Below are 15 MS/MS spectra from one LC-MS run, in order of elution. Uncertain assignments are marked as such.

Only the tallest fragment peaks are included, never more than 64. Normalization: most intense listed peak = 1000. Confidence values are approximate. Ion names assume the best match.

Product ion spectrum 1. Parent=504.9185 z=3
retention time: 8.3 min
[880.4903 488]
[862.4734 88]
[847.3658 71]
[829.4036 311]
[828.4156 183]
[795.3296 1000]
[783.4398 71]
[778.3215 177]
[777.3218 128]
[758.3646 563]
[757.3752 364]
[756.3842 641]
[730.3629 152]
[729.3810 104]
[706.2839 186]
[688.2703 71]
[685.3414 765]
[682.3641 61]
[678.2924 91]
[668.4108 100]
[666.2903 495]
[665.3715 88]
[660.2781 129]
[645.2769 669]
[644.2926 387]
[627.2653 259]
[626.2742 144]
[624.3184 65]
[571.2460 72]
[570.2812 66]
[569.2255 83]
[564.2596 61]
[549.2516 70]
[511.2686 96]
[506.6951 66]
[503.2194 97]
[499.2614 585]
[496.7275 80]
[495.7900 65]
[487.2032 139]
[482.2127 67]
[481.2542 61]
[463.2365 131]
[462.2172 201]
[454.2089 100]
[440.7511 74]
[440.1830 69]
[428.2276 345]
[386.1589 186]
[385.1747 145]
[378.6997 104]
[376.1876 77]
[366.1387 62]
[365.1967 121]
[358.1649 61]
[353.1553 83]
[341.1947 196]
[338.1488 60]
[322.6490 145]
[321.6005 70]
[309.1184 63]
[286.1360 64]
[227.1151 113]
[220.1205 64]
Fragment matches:
341.19: y3 +HGK
428.23: y4 +S
499.26: y5 +A
685.34: y6 +W
756.38: y7 +A
378.70: y7^2+
624.32: y12^2+
644.29: b6
322.65: b6^2+
757.38: b7 +L
828.42: b8 +A
481.25: y5-18
385.17: b3-18
386.16: b3-17
487.20: b4-17
626.27: b6-18
627.27: b6-17
729.38: a7
353.16: internal-ASHG
Matches: {"QHHTT[Dehydrated]GLAWASHGK": "70%", "QHHT[Dehydrated]TGLAWASHGK": "20%"}
The site of the modification is ambiguous.

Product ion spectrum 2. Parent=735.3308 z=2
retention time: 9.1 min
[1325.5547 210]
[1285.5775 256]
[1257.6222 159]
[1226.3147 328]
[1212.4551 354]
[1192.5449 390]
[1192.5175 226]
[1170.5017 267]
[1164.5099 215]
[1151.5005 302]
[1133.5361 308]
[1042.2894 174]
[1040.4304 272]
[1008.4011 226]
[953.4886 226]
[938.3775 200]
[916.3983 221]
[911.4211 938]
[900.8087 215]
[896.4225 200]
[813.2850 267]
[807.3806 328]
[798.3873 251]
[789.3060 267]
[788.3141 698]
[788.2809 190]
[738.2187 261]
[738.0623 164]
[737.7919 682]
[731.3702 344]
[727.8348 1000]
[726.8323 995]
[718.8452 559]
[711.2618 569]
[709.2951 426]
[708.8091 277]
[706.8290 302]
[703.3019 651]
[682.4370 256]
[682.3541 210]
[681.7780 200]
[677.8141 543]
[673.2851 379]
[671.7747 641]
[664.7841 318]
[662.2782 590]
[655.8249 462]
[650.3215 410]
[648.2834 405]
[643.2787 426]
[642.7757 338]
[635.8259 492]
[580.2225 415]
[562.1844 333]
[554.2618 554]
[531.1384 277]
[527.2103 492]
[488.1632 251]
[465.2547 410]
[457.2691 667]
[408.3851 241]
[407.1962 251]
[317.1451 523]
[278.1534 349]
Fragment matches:
278.15: y2 +MK
407.20: y3 +E
554.26: y4 +F
682.35: y5 +K
911.42: y7 +ND
642.78: y10^2+ +DED[Methyl]
706.83: y11^2+ +K
673.29: b6
788.31: b7 +D
916.40: b8 +K
1192.52: b10 +FE
662.28: b11^2+ +M
1151.50: y9-18
1164.51: a10
726.83: prec-17^2+
488.16: internal-DED[Methyl]N
643.28: y10^2+ isotope
Matches: {"GKDED[Methyl]NDKFEMK": "45%", "GKDE[Methyl]DNDKFEMK": "30%", "GKD[Methyl]EDNDKFEMK": "10%"}
The site of the modification is ambiguous.

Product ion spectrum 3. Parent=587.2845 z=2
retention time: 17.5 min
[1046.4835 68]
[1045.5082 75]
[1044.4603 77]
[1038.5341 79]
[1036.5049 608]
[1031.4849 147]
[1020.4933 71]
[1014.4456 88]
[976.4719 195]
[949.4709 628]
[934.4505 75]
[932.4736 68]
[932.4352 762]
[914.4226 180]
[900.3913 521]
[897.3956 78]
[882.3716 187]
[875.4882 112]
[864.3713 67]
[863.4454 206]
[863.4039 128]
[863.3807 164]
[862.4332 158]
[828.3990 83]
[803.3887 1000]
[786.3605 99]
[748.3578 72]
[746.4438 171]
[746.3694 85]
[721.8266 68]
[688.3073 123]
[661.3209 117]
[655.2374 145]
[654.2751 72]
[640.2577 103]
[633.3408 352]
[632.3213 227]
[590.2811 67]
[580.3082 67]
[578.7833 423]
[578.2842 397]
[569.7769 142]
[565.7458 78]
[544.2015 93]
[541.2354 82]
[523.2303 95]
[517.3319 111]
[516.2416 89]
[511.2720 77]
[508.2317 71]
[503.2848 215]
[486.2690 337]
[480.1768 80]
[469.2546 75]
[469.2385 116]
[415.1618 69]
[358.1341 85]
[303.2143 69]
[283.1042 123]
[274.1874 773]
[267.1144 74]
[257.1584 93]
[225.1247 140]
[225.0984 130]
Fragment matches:
274.19: y2 +VR
486.27: y4 +PD
633.34: y5 +F
862.43: y7 +TQ
949.47: y8 +S
1036.50: y9 +S
225.10: b2 +HS
541.24: b5 +STQ
688.31: b6 +F
900.39: b8 +PD
257.16: y2-17
469.24: y4-17
932.44: y8-17
523.23: b5-18
882.37: b8-18
578.28: prec-18^2+
578.78: prec-17^2+
Matches: {"HSSTQFPDVR": "99%"}
Molecular formula: C50H76N16O17
Monoisotopic mass: 1172.5574 Da
Mass error: -2.5 ppm
Matched intensity: 50%
Peptide ends: one end was not made by the enzyme

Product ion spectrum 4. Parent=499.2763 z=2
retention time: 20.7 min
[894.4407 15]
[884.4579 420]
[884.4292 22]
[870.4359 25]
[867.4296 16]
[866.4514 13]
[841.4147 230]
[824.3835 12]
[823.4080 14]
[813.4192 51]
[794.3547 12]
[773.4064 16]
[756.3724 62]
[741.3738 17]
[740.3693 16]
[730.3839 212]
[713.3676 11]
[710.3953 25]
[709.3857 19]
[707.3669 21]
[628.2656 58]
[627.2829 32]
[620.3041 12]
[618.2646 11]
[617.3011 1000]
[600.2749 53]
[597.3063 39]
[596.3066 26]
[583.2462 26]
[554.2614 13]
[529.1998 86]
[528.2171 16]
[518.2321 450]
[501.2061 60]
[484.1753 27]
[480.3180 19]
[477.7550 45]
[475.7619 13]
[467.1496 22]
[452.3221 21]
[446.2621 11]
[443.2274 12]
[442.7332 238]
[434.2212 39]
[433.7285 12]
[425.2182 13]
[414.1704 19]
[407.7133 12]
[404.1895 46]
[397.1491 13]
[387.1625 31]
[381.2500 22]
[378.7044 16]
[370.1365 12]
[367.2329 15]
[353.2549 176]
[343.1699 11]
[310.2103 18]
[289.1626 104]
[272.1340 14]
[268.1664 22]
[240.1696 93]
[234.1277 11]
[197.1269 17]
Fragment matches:
289.16: y2 +NR
404.19: y3 +D
518.23: y4 +N
617.30: y5 +V
730.38: y6 +I
813.42: y7 +T[Dehydrated]
884.46: y8 +A
442.73: y8^2+
268.17: b3 +IAT[Dehydrated]
381.25: b4 +I
480.32: b5 +V
709.39: b7 +ND
272.13: y2-17
387.16: y3-17
501.21: y4-17
600.27: y5-17
866.45: y8-18
867.43: y8-17
433.73: y8-18^2+
434.22: y8-17^2+
240.17: a3
353.25: a4
452.32: a5
197.13: internal-T[Dehydrated]I
367.23: internal-AT[Dehydrated]IV
Matches: {"IAT[Dehydrated]IVNDNR": "90%"}
Molecular formula: C42H72N14O14
Monoisotopic mass: 996.5352 Da
Mass error: +2.8 ppm
Matched intensity: 75%

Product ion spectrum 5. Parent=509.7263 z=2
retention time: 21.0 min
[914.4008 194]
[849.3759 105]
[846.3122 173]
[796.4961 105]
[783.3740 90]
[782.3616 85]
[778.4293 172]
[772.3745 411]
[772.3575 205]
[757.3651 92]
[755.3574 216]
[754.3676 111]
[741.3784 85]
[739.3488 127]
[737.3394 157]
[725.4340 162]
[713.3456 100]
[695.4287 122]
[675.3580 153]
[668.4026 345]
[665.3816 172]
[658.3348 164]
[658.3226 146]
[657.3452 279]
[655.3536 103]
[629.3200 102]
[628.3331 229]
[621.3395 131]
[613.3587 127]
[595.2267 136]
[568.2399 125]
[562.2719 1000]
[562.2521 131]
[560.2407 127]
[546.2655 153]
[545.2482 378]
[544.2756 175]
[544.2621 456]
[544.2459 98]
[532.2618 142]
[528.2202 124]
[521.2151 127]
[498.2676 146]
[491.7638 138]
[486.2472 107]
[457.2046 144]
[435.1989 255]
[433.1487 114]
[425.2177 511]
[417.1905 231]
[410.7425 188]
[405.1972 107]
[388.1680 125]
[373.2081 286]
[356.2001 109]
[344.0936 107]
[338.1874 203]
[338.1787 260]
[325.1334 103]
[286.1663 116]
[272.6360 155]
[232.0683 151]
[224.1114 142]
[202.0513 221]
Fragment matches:
338.18: y2 +YR
425.22: y3 +S
562.27: y4 +H
675.36: y5 +I
772.37: y6 +D[Dehydrated]
344.09: b3 +DMD[Dehydrated]
544.26: y4-18
545.25: y4-17
272.64: y4-18^2+
657.35: y5-18
658.33: y5-17
754.37: y6-18
755.36: y6-17
435.20: internal-D[Dehydrated]IHS
Matches: {"DMD[Dehydrated]IHSYR": "90%"}
Molecular formula: C43H63N13O14S
Monoisotopic mass: 1017.4338 Da
Mass error: +4.2 ppm
Matched intensity: 38%

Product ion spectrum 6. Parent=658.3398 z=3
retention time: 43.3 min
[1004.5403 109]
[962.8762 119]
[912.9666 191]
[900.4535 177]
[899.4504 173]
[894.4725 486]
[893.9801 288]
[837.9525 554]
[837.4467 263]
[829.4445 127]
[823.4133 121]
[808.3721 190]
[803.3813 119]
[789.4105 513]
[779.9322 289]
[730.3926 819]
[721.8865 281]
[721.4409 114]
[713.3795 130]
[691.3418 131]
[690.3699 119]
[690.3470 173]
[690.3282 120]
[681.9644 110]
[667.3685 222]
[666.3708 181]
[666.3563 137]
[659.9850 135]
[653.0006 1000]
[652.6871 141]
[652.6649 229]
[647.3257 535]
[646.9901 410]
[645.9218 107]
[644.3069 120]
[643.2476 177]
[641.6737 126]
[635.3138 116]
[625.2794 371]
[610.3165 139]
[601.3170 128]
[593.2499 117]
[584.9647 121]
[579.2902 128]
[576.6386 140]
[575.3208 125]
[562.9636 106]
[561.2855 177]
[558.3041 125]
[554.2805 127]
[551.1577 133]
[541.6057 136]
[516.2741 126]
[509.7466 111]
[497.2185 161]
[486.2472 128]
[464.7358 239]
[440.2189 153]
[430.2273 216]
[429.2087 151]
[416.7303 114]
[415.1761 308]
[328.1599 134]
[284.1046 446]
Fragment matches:
575.32: y5
690.35: y6 +D
789.41: y7 +V
666.37: y12^2+
779.93: y14^2+ +LN
558.30: y15^3+ +N
893.98: y16^2+ +N
415.18: b3 +WNN
601.32: y11-17^2+
284.10: b2-17
625.28: b5-17
652.66: prec-17^3+
Matches: {"WNNLNLQSTLVDKN[Deamidated]GQK": "55%"}

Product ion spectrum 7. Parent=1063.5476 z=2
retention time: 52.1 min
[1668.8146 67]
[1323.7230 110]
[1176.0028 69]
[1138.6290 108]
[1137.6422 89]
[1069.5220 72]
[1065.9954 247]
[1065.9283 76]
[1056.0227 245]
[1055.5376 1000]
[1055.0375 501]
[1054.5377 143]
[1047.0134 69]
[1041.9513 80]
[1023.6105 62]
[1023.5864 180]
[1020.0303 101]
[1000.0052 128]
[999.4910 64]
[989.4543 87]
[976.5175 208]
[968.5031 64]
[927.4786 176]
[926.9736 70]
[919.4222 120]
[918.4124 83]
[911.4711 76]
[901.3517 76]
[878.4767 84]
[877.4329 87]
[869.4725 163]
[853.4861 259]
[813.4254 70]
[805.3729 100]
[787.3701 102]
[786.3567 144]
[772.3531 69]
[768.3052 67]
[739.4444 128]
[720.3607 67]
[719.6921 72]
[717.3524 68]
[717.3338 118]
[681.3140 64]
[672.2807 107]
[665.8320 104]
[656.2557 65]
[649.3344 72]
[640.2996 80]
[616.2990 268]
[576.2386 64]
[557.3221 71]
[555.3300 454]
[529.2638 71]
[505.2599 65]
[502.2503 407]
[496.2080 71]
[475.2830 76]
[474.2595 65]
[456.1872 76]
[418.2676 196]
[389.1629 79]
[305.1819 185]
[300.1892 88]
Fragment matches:
305.18: y3 +ASK
418.27: y4 +L
555.33: y5 +H
739.44: y7 +AL
853.49: y8 +N
1023.59: y10 +GL
1137.64: y11 +N
869.47: y17^2+
926.97: y18^2+ +D
976.52: y19^2+ +V
1020.03: y20^2+ +S
389.16: b4
502.25: b5 +I
616.30: b6 +N
717.33: b7 +T
918.41: b9 +SN
989.45: b10 +A
911.47: b18^2+
786.36: b8-18
474.26: a5
1054.54: prec-18^2+
1055.04: prec-17^2+
1055.54: prec-17^2+ isotope
Matches: {"SSVDINTSNANGLNALHLASK": "75%"}

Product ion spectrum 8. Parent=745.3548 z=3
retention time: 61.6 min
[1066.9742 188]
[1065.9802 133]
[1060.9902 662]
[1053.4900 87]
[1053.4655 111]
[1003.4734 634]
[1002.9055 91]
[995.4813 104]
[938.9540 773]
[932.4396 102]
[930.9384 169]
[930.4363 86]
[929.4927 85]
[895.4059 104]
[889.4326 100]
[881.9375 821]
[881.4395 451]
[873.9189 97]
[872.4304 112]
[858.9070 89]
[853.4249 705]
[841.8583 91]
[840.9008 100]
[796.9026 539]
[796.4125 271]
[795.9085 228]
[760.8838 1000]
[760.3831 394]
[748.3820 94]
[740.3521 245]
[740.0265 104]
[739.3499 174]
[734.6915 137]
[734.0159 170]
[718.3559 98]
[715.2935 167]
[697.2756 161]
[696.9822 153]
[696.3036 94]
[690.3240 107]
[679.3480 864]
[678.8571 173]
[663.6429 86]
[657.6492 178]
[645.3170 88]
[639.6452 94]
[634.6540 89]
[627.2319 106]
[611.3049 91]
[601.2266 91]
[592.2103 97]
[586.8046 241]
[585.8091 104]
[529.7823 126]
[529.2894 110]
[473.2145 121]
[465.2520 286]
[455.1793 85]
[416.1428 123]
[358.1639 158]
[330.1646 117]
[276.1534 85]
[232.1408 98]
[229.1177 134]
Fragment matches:
232.14: y2 +GR
929.49: y8
465.25: y8^2+
679.35: y11^2+ +WLE
760.88: y12^2+ +Y
796.41: y13^2+ +A
853.42: y14^2+ +N
881.94: y15^2+ +G
938.95: y16^2+ +N
1003.47: y17^2+ +E
1060.99: y18^2+ +D
229.12: b2 +LD
358.16: b3 +E
930.44: y16-17^2+
455.18: b4-17
696.30: b7-18
697.28: b7-17
330.16: a3
739.35: prec-18^3+
416.14: internal-DENG
930.94: y16-17^2+ isotope
Matches: {"LDENGNAYWLELRPSEN[Deamidated]GR": "75%", "LDENGN[Deamidated]AYWLELRPSENGR": "10%"}
The site of the modification is ambiguous.

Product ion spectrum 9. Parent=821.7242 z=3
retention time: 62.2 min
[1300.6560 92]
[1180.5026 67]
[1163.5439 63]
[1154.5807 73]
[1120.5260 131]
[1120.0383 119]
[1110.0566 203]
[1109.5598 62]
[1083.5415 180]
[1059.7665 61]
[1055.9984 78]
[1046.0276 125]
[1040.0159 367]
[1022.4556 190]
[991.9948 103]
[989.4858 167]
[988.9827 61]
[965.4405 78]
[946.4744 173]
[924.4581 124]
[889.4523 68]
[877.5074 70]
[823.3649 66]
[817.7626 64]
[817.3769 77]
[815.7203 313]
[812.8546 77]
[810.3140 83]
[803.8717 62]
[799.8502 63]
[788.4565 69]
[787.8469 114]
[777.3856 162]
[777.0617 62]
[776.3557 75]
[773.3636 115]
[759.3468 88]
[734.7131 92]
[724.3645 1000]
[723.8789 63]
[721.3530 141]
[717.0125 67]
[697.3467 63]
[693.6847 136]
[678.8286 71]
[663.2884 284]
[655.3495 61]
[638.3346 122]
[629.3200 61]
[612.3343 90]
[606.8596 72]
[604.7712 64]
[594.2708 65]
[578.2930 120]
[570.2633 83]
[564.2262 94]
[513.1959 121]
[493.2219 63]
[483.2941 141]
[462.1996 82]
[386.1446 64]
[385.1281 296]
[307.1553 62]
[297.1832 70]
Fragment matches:
564.23: y5
663.29: y6 +V
889.45: y8 +IL
946.47: y9 +G
1083.54: y10 +H
1154.58: y11 +A
1040.02: y19^2+
693.68: y19^3+
1120.04: y20^2+ +C[Carbamidomethyl]
1163.54: y21^2+ +S
385.13: b3 +HSC[Carbamidomethyl]
759.35: b13^2+
787.85: b14^2+ +G
815.72: prec-18^3+
Matches: {"HSC[Carbamidomethyl]PPC[Propionamide]ALVWSAHGILVGGC[Carbamidomethyl]DR": "25%"}

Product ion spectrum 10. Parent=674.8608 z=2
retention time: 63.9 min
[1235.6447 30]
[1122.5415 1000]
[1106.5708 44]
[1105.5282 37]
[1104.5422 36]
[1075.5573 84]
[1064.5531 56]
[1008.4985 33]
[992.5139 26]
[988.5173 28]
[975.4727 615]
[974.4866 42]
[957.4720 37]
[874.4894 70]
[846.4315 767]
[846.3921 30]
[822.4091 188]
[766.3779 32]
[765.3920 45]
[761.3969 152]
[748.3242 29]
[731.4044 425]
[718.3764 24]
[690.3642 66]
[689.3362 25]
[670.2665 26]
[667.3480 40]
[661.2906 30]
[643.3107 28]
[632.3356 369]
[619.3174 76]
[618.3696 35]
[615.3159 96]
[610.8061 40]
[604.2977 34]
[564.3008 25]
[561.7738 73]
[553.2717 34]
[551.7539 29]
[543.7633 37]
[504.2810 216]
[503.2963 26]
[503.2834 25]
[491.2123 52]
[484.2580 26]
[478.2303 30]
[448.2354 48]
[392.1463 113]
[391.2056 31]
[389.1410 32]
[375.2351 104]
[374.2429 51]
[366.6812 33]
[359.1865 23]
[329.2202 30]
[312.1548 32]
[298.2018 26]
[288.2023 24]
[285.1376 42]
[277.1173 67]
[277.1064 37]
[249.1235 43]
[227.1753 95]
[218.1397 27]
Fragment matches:
288.20: y2 +VR[Methyl]
375.24: y3 +S
504.28: y4 +E
632.34: y5 +Q
731.40: y6 +V
846.43: y7 +D
975.47: y8 +E
1122.54: y9 +F
561.77: y9^2+
227.18: b2 +LI
374.24: b3 +F
503.28: b4 +E
974.49: b8
249.12: internal-FE-28
277.12: internal-FE
392.15: internal-FED
491.21: internal-FEDV
Matches: {"LIFEDVQESVR[Methyl]": "85%"}
Molecular formula: C60H97N15O20
Monoisotopic mass: 1347.7034 Da
Mass error: +2.7 ppm
Matched intensity: 67%

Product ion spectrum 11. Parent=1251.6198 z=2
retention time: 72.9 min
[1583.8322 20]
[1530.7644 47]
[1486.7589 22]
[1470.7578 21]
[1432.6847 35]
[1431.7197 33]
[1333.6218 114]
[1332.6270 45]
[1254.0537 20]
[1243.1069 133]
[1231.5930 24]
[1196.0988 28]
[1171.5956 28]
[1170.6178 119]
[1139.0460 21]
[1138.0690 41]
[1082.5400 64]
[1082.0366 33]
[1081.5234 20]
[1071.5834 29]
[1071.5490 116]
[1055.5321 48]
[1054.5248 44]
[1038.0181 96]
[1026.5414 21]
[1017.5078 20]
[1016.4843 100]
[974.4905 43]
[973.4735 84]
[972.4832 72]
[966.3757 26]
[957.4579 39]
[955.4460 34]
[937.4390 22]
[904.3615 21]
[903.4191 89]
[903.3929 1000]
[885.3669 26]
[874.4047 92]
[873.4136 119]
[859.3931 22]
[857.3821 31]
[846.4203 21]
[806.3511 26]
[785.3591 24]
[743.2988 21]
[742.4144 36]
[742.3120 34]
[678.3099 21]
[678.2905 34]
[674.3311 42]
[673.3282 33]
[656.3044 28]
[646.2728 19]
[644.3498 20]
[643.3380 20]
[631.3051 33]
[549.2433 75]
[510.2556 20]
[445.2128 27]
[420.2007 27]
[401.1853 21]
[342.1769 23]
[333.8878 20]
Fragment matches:
678.31: y5
903.42: y7 +PQ
1231.59: y10 +NTI
1332.63: y11 +T
1431.72: y12 +V
1530.76: y13 +V
1138.07: y20^2+
342.18: b3 +INN
673.33: b6 +SPF
873.41: b8 +EA
972.48: b9 +V
1071.55: b10 +V
1170.62: b11 +V
1486.76: b14 +TNT
656.30: b6-17
785.36: b7-17
955.45: b9-17
1054.52: b10-17
1243.11: prec-17^2+
1055.53: b10-17 isotope
Matches: {"INNSPFEAVVVTNTIPQE[Methyl]E[Methyl]NMK": "80%"}

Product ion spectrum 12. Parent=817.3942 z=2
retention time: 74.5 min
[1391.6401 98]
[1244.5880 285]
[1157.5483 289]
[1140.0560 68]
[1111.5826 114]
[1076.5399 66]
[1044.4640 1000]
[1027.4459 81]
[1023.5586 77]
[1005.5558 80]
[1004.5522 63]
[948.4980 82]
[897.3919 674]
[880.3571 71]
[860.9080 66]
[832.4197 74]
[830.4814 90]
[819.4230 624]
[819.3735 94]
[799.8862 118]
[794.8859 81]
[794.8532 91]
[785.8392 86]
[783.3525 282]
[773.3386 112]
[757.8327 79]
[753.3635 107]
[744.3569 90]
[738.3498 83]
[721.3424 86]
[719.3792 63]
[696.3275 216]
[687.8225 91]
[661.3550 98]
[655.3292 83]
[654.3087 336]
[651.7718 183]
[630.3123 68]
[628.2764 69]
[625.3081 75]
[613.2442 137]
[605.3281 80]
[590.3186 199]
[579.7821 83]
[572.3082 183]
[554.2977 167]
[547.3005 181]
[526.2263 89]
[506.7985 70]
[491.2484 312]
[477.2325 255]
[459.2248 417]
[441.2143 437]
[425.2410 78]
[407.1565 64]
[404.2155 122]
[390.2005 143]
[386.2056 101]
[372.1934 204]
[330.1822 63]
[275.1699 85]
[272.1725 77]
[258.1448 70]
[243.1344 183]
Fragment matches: no assignments
Matches: no reliable match

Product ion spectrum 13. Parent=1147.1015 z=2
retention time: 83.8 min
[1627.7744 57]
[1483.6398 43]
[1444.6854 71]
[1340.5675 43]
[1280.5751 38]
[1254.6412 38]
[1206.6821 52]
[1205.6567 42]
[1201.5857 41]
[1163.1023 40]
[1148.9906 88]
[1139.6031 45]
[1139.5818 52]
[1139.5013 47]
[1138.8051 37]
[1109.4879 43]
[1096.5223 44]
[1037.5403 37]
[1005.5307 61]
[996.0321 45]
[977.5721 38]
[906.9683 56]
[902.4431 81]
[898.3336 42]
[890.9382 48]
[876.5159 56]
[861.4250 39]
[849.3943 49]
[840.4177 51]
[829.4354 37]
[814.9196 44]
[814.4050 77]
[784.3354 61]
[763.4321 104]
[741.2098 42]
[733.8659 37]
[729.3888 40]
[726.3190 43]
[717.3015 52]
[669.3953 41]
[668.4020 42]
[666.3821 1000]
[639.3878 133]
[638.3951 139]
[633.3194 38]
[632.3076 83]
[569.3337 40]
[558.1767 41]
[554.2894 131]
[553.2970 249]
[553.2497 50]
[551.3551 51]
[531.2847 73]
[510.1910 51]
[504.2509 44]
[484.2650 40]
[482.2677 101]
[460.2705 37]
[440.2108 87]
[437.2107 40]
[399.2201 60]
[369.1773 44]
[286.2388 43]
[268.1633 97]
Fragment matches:
1201.59: y11
1627.77: y15
814.41: y15^2+
482.27: b5
553.30: b6 +A
666.38: b7 +L
763.43: b8 +P
876.52: b9 +L
977.57: b10 +T
1205.66: b12 +DI
268.16: internal-PVA
369.18: internal-GDPV
Matches: {"IGDPVALPLTDIINNNGAS[Formyl]TNR": "20%", "IGDPVALPLTDIINNNGAST[Formyl]NR": "15%"}
The site of the modification is ambiguous.

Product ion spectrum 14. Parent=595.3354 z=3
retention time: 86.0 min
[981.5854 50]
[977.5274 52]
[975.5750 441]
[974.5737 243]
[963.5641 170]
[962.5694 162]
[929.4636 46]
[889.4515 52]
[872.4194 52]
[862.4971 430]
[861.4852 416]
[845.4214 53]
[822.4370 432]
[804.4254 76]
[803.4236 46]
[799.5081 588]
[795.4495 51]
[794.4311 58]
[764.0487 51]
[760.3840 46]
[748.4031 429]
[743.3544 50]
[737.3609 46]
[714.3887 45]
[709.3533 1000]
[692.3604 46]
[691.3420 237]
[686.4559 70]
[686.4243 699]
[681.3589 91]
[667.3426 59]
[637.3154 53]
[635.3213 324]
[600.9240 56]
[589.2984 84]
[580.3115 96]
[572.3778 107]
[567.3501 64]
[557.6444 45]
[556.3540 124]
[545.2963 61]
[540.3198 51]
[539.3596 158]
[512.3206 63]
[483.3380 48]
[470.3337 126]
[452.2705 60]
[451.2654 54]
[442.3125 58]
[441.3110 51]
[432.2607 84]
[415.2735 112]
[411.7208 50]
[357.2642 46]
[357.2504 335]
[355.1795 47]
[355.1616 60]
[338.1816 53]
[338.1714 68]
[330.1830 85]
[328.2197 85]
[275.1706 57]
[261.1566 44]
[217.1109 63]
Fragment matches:
357.25: y3 +PIK
470.33: y4 +L
539.36: y5 +S[Dehydrated]
686.42: y6 +F
799.51: y7 +L
962.57: y8 +Y
557.64: y14^3+
338.18: b3 +IHS
451.27: b4 +L
580.31: b5 +E
709.35: b6 +E
355.18: b6^2+
822.44: b7 +I
411.72: b7^2+
714.39: b12^2+
691.34: b6-18
804.43: b7-18
681.36: a6
330.18: internal-LFS[Dehydrated]
963.56: y8 isotope
Matches: {"IHSLEEIYLFS[Dehydrated]LPIK": "90%"}
Molecular formula: C87H134N18O22
Monoisotopic mass: 1782.9920 Da
Mass error: -4.3 ppm
Matched intensity: 50%

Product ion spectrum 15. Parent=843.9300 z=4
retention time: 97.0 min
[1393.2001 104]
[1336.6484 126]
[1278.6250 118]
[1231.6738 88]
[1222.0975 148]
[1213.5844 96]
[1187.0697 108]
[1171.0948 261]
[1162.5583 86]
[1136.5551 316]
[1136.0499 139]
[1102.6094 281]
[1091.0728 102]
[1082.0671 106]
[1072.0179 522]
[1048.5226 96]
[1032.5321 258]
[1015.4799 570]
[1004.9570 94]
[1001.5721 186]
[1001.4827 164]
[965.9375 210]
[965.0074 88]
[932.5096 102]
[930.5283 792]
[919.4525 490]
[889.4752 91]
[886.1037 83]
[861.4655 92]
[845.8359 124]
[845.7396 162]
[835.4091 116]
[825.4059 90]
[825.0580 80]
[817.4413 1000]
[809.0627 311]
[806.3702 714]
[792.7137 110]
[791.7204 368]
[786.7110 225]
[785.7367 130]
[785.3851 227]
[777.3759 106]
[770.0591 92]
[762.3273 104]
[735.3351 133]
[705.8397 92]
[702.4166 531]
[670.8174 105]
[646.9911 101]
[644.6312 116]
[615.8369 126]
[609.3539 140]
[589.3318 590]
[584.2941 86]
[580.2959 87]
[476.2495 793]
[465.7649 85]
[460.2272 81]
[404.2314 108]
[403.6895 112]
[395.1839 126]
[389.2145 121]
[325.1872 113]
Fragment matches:
1091.07: y20^2+
1171.09: y21^2+ +C[Carbamidomethyl]
735.34: b6
806.37: b7 +A
403.69: b7^2+
919.45: b8 +I
460.23: b8^2+
1032.53: b9 +I
965.94: b17^2+
1015.48: b18^2+ +V
1072.02: b19^2+ +L
1136.05: b20^2+ +Q
1222.10: b22^2+ +TA
1278.63: b23^2+ +I
932.51: y17-18^2+
1082.07: y20-18^2+
1213.58: b22-17^2+
1136.56: b20^2+ isotope
Matches: {"NKD[Methyl]FDTAIIC[Carbamidomethyl]GIEAHAC[Carbamidomethyl]VLQTAIDLLSKNK": "15%", "NKDFD[Methyl]TAIIC[Carbamidomethyl]GIEAHAC[Carbamidomethyl]VLQTAIDLLSKNK": "15%"}
The site of the modification is ambiguous.

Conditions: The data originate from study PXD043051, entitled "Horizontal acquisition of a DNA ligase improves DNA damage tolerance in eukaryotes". The biological material was derived from Adineta vaga. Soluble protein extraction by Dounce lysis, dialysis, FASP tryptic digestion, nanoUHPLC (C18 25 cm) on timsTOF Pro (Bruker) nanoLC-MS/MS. For digestion, trypsin was used. Instrument | timsTOF Pro.